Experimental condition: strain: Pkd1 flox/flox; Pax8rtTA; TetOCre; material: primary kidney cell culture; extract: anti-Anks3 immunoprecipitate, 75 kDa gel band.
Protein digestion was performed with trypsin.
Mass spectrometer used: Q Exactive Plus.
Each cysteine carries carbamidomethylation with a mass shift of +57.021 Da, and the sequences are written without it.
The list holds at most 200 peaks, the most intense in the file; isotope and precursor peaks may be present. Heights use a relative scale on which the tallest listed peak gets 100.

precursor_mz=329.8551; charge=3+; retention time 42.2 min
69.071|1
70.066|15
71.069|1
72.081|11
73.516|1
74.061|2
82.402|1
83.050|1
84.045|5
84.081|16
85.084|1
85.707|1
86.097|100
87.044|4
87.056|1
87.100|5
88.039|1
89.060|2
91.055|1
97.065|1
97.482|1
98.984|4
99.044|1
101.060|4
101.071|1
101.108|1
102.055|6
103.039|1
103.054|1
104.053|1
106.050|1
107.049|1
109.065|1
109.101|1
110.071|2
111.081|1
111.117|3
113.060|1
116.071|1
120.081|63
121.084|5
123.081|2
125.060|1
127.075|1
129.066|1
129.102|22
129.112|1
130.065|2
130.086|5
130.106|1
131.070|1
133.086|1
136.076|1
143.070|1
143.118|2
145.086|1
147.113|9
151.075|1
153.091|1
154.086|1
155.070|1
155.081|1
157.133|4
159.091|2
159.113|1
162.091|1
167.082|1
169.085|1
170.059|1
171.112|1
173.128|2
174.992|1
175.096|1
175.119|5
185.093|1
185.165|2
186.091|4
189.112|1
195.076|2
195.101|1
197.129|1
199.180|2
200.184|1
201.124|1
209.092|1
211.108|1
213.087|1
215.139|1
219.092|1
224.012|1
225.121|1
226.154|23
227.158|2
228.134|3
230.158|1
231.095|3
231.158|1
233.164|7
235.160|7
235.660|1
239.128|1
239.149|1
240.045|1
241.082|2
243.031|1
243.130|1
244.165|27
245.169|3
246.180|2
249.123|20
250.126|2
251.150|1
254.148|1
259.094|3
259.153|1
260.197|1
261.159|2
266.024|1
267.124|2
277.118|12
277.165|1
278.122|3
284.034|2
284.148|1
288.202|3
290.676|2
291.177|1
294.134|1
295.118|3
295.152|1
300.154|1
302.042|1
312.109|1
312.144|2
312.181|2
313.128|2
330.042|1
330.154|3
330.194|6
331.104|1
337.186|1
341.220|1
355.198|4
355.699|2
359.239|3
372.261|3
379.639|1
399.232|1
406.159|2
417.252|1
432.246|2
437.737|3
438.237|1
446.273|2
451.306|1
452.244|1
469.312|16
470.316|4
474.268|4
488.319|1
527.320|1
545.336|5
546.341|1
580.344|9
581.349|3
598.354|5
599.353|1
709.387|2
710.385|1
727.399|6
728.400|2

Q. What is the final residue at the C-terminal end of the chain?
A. Lysine (K).

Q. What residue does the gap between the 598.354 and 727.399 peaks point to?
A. A gap of 129.045 fits glutamate (E), residue mass 129.043.

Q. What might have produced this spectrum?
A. LFEEPKPK
Probability correct: 99%

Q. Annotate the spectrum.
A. 147.113 y1, 74.061 y1++, 244.165 y2, 372.261 y3, 469.312 y4, 235.160 y4++, 598.354 y5, 727.399 y6, 437.737 y7++, 261.159 b2, 129.102 y1-H2O, 130.086 y1-NH3, 226.154 y2-H2O, 580.344 y5-H2O, 290.676 y5-H2O++, 709.387 y6-H2O, 355.198 y6-H2O++, 233.164 a2, 231.095 internal EE-CO, 241.082 internal EE-H2O, 249.123 internal FE-CO, 259.094 internal EE, 277.118 internal FE, 406.159 internal FEE, 70.066 Imm-P, 84.045 Imm-E-H2O, 84.081 Imm-K-NH3, 86.097 Imm-L/I, 101.108 Imm-K, 102.055 Imm-E, 120.081 Imm-F, 71.069 Imm-P iso1, 85.084 Imm-K-NH3 iso1, 87.100 Imm-L/I iso1, 121.084 Imm-F iso1, 227.158 y2-H2O iso1, 235.660 y4++ iso1, 245.169 y2 iso1, 250.126 internal FE-CO iso1, 278.122 internal FE iso1, 291.177 y5-H2O++ iso1, 355.699 y6-H2O++ iso1, 438.237 y7++ iso1, 470.316 y4 iso1, 581.349 y5-H2O iso1, 599.353 y5 iso1, 710.385 y6-H2O iso1, 728.400 y6 iso1